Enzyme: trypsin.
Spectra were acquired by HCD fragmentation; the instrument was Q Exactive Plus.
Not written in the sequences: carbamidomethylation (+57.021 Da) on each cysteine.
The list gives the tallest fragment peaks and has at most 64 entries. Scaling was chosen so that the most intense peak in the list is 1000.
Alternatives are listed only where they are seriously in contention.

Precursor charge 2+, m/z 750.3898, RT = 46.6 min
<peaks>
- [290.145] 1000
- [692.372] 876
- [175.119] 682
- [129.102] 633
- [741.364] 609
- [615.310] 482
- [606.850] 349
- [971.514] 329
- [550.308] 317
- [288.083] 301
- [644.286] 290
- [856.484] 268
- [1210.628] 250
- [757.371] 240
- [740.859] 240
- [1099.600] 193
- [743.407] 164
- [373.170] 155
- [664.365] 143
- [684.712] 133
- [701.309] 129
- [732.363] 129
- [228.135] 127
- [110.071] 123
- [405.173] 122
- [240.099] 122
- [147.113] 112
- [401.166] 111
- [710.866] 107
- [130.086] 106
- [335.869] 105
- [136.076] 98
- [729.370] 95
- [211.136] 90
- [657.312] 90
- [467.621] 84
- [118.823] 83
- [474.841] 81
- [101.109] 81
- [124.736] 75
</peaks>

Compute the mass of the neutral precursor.
1498.765 Da [(m/z − 1.00728) × 2].

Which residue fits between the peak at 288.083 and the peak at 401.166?
The distance between the peaks is 113.083, which fits the residue mass of leucine or isoleucine (L/I), 113.084.

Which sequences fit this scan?
GDDIKDLKPLN[Deamidated]DR
ID confidence: high
Close rivals: none

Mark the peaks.
175.12	y1
288.08	b3
290.15	y2
373.17	a4
401.17	b4
405.17	y3
550.31	y9²⁺
606.85	y10²⁺
615.31	y5
644.29	b6
664.37	y11²⁺
743.41	y6
757.37	b7
856.48	y7
971.51	y8
1099.60	y9
1210.63	b11

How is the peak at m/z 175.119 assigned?
Ion y1 is the peak at m/z 175.119: the last residue (R), charge 1+.

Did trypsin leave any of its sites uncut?
Cleavage was missed after K5, for a total of 1.

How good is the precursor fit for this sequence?
The m/z should be 750.3886 in theory, so the error is +1.5 ppm.

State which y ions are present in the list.
y1, y2, y3, y5, y6, y7, y8, y9, y10 and y11.